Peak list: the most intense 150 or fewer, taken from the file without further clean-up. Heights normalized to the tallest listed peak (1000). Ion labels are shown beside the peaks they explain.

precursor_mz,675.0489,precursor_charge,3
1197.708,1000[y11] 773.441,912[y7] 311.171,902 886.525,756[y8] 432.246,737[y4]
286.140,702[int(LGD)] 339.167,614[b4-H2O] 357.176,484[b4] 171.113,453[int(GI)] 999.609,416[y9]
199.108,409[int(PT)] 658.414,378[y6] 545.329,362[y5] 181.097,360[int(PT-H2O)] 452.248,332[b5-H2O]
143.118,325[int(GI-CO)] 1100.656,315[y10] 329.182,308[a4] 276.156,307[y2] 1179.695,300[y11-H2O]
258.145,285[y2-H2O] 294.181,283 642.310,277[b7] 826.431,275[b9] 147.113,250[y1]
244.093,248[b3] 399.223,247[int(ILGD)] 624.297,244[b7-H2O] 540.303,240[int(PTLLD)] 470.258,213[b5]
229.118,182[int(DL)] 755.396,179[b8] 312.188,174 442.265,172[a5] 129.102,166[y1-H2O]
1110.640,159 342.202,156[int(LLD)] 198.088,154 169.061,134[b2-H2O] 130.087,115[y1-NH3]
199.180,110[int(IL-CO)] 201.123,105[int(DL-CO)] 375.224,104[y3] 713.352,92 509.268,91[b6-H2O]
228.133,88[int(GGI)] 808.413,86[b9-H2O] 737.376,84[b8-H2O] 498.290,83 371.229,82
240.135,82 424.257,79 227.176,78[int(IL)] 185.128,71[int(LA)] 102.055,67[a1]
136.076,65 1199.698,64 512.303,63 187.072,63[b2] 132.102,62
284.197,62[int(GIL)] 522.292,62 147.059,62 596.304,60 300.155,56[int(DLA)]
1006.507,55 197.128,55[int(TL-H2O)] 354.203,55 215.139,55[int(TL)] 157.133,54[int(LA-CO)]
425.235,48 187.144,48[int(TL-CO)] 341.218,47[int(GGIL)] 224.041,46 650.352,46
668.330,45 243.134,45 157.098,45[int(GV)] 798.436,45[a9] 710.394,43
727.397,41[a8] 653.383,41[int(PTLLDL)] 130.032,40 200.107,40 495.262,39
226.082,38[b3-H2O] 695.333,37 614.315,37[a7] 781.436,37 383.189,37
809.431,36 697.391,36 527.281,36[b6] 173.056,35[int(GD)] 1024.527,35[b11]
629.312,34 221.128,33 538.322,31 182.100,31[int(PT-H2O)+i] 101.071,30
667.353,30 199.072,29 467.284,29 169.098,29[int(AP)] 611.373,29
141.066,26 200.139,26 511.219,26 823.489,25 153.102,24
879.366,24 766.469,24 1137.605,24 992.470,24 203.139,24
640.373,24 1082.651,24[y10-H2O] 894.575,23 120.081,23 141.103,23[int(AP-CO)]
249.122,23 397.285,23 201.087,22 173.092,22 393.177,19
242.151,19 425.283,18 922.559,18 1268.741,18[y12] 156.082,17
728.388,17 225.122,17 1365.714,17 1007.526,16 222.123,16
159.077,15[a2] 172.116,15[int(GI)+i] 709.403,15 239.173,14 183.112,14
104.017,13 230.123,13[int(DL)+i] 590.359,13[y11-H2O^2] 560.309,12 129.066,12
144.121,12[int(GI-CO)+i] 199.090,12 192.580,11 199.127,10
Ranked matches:
1. EGGILGDLAPTLLDLLGVEK: very high
Chemical formula: C91H155N21O30 | Explained intensity: 78% | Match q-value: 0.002 | Protein match: 2,3-bisphosphoglycerate-independent phosphoglycerate mutase (gpmI, P39773) | Residues: 480-499 | Protein's organism: Bacillus subtilis | Measured neutral mass: 2022.125 Da | Stretches of unproven order: E1-G2

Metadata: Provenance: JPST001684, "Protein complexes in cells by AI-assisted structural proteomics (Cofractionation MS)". Sample source (organism): Bacillus subtilis subsp. subtilis str. 168. Digestion enzyme: trypsin. Run on Q Exactive.